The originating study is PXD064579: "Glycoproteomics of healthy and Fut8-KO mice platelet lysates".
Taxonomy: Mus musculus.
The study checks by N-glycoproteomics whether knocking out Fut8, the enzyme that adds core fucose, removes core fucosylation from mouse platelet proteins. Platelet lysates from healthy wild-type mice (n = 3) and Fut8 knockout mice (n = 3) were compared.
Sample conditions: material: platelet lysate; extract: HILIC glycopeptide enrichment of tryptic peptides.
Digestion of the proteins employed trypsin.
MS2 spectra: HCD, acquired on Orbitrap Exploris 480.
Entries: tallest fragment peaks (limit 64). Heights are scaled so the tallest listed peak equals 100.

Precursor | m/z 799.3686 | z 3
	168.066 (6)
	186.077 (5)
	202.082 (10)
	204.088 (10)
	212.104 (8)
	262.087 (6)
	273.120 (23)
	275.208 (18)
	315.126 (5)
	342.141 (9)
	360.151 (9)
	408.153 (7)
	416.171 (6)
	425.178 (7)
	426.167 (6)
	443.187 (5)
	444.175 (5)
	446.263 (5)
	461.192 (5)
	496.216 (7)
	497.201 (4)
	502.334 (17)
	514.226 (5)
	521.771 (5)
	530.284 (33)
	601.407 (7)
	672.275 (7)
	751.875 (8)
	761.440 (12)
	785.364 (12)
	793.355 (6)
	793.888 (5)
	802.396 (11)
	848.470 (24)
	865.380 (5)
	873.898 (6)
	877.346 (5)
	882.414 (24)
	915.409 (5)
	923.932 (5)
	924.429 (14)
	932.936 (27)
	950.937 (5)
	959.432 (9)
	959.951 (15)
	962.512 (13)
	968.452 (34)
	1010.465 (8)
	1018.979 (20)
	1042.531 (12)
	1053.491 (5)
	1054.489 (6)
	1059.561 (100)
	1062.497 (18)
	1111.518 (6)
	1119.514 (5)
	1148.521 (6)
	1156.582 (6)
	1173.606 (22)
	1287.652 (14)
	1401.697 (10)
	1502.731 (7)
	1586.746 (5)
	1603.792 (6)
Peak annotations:
| m/z | ion |
|---|---|
| 202.08 | int. NS |
| 212.10 | int. NP |
| 262.09 | int. TC(cam) |
| 273.12 | b3 |
| 275.21 | y2 |
| 342.14 | b4-H2O |
| 360.15 | b4 |
| 443.19 | b5-H2O |
| 444.18 | b5-NH3 |
| 461.19 | b5 |
| 502.33 | y4 |
| 514.23 | b6-H2O |
| 521.77 | y9-NH3++ |
| 530.28 | y9++ |
| 601.41 | y5 |
| 672.28 | int. PNSC(cam)VN |
| 751.88 | y13++ |
| 761.44 | y6 |
| 793.36 | prec-H2O+++ |
| 793.89 | y14-NH3++ |
| 802.40 | y14++ |
| 848.47 | y7 |
| 873.90 | y15-NH3++ |
| 877.35 | b9-NH3 |
| 882.41 | y15++ |
| 923.93 | y16-H2O++ |
| 924.43 | y16-NH3++ |
| 932.94 | y16++ |
| 959.95 | y17-NH3++ |
| 962.51 | y8 |
| 968.45 | y17++ |
| 1010.47 | y18-NH3++ |
| 1018.98 | y18++ |
| 1042.53 | y9-NH3 |
| 1053.49 | y19-H2O++ |
| 1059.56 | y9 |
| 1062.50 | y19++ |
| 1119.51 | y20++ |
| 1156.58 | y10-NH3 |
| 1173.61 | y10 |
| 1287.65 | y11 |
| 1401.70 | y12 |
| 1502.73 | y13 |
| 1586.75 | y14-NH3 |
| 1603.79 | y14 |
Shortlist:
1. TGNSTATC(cam)TTNNNPNSC(cam)VNIKK [confident]
Monoisotopic mass: 2395.0856 Da
Mass error: -0.7 ppm
Intensity explained: 84%
Bonds covered: 18 of 21
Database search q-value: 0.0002
Organism: Mus musculus
Precursor neutral mass: 2395.084 Da
Order not fixed by the main ion series: T1-G2, N19-I20